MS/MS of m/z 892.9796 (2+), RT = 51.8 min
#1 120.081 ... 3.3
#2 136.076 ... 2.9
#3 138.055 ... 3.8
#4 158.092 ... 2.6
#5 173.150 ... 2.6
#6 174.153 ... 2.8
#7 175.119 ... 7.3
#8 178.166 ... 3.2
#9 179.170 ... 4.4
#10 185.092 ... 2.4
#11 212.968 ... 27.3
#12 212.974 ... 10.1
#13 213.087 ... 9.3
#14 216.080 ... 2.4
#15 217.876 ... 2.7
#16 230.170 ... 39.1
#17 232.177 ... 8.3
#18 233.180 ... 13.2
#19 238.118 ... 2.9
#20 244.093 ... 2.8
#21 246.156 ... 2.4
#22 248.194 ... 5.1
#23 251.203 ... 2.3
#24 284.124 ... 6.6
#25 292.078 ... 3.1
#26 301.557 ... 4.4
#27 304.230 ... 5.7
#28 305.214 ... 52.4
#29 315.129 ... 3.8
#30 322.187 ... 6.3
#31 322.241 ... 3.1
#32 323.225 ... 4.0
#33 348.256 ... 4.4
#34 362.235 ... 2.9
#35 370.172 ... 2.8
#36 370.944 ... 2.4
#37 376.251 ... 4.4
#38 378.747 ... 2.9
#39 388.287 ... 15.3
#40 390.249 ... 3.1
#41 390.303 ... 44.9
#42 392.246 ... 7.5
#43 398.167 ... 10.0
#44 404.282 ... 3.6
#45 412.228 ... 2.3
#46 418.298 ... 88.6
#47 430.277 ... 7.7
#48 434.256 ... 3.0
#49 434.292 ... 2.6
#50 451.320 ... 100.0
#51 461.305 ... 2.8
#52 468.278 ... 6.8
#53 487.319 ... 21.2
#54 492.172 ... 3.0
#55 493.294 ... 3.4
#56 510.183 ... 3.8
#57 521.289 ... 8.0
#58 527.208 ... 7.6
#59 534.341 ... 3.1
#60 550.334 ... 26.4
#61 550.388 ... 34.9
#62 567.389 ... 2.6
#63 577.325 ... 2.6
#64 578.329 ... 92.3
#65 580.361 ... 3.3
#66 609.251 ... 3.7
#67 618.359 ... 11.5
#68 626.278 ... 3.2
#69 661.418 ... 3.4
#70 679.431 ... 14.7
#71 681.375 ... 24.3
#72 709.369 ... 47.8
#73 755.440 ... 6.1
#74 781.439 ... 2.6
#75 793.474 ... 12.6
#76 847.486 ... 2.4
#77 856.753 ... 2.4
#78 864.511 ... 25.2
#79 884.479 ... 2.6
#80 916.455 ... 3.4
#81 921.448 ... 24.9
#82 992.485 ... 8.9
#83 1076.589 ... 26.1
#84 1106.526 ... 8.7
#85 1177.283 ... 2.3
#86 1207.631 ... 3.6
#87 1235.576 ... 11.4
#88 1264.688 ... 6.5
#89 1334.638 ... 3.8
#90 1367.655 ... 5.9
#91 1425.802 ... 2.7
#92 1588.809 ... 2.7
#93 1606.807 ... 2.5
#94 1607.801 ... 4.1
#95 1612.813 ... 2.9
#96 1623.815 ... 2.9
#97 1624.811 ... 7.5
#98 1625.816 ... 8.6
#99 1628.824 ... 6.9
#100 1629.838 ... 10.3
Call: (+304.21)-LC(+57.02)MPDANEVK(+304.21) [very high, 99%]
Precursor mass error: -0.6 ppm
Intensity explained: 65%
Backbone bonds with an ion: 8 of 9
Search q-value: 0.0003
Protein: Inositol polyphosphate 5-phosphatase OCRL (Ocrl, D3ZGS3)
Observed mass: 1783.945 Da
Interpreted peaks: 185.092 -> internal PD-CO, 213.087 -> internal PD, 244.093 -> internal NE, 284.124 -> internal PDA, 292.078 -> internal C(+57.02)M, 305.214 -> whole tag, 315.129 -> internal ANE, 390.303 -> a1, 398.167 -> internal PDAN, 418.298 -> b1, 434.292 -> y1-NH3, 451.320 -> y1, 527.208 -> internal PDANE, 550.334 -> a2, 550.388 -> y2, 578.329 -> b2, 626.278 -> internal PDANEV, 661.418 -> y3-H2O, 679.431 -> y3, 681.375 -> a3, 709.369 -> b3, 793.474 -> y4, 847.486 -> y5-NH3, 864.511 -> y5, 921.448 -> b5, 992.485 -> b6, 1076.589 -> y7, 1106.526 -> b7, 1207.631 -> y8, 1235.576 -> b8, 1334.638 -> b9, 1367.655 -> y9

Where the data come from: The sample was taken from Rattus norvegicus. The sample: material: whole brain. The proteins had been digested by trypsin. Recorded with HCD fragmentation (instrument: Orbitrap Fusion).